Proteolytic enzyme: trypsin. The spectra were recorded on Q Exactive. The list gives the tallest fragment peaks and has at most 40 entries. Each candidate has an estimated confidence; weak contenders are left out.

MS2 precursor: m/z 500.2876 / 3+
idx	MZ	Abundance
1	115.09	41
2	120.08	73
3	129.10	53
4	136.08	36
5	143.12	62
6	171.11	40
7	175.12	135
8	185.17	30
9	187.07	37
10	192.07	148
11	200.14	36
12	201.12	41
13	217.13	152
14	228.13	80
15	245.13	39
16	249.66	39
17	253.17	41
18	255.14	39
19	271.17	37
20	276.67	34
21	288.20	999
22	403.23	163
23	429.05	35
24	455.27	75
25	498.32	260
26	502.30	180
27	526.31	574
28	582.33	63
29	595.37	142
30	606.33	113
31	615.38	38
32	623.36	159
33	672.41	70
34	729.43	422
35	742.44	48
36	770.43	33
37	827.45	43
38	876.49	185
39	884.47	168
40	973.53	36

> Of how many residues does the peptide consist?
A total of 14 residues.

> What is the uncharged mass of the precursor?
By the relation M = (m/z − 1.00728) × 3, M is 1497.841 Da.

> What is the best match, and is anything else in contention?
LRGQAPFGGLVDIR (very high, 99%)

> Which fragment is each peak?
120.08  imm F
143.12  int(GL-CO)
171.11  int(GL)
175.12  y1
217.13  int(PF-CO)
228.13  int(GGL)
245.13  int(PF)
253.17  b2-NH3
255.14  b5-NH3++
271.17  y2-NH3
288.20  y2
403.23  y3
455.27  b4
498.32  a5
502.30  y4
526.31  b5
595.37  a6
606.33  b12++
615.38  y5
623.36  b6
672.41  y6
729.43  y7
742.44  a7
770.43  b7
827.45  b8
876.49  y8
884.47  b9